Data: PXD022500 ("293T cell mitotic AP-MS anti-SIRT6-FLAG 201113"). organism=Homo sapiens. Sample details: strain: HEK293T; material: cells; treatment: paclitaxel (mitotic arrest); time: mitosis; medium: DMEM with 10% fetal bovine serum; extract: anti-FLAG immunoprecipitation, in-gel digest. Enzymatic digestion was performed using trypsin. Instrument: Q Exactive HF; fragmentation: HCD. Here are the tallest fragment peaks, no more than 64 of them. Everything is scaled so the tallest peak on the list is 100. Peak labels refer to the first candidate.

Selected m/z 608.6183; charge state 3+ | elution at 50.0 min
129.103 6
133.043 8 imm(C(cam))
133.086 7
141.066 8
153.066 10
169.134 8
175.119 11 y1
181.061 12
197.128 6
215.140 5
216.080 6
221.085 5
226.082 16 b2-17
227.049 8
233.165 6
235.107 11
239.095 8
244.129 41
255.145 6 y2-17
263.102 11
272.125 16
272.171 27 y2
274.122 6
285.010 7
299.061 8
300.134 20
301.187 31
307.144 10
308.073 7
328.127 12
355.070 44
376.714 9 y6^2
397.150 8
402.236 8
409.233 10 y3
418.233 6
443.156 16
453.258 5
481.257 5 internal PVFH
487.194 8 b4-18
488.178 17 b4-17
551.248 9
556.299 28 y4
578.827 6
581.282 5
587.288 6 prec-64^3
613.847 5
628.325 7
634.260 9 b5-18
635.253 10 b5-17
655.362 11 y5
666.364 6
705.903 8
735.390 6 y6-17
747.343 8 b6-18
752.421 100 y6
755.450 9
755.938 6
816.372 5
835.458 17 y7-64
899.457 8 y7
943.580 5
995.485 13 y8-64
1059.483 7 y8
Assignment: [Carbamidomethyl]-QGFDFLC[Carbamidomethyl]M[Oxidation]PVFHPR
How sure: 40%
Alternatives: QGFD[Carbamidomethyl]FLC[Carbamidomethyl]M[Oxidation]PVFHPR, 10%; anything else, 50%
Neutral mass: 1822.833 Da